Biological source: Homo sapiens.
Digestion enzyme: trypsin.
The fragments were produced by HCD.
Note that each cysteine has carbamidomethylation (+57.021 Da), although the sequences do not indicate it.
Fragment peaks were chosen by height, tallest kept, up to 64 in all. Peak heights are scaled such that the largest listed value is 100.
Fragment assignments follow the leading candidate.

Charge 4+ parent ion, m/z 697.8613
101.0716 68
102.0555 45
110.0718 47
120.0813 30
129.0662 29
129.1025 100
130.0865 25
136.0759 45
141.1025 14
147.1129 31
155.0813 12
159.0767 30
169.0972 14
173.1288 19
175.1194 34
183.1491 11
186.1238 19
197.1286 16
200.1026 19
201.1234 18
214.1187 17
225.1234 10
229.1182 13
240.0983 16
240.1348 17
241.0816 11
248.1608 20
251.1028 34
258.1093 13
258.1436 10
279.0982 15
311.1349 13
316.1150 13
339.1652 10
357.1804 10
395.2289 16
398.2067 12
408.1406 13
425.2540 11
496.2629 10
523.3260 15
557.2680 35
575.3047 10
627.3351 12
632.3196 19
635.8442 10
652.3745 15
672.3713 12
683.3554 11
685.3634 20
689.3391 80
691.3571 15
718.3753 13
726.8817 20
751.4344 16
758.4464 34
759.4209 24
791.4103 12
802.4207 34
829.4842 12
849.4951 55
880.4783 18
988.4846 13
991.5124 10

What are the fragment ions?
147.1129 y1 | 248.1608 y2 | 395.2289 y3 | 523.3260 y4 | 751.4344 y6 | 880.4783 y7 | 557.2680 b5 | 685.3634 b6 | 627.3351 b11++ | 691.3571 b12++ | 726.8817 b13++ | 129.1025 y1-H2O | 130.0865 y1-NH3 | 991.5124 y8-NH3 | 496.2629 y8-NH3++ | 398.2067 b7-H2O++ | 718.3753 b13-NH3++ | 200.1026 int(AAG) | 240.0983 int(GAE-H2O) | 258.1093 int(GAE) | 101.0716 Imm-Q | 102.0555 Imm-E | 120.0813 Imm-F

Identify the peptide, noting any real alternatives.
1. RAEAEKQLQQAQAAGAEQEVEKFTK | 0.99

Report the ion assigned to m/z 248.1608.
At m/z 248.1608: y2, corresponding to the last 2 residues (TK), charge 1+.

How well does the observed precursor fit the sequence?
Calculated m/z: 697.8611; error: +0.3 ppm.

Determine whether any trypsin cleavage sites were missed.
Yes: after R1, K6 and K22 (3 in all).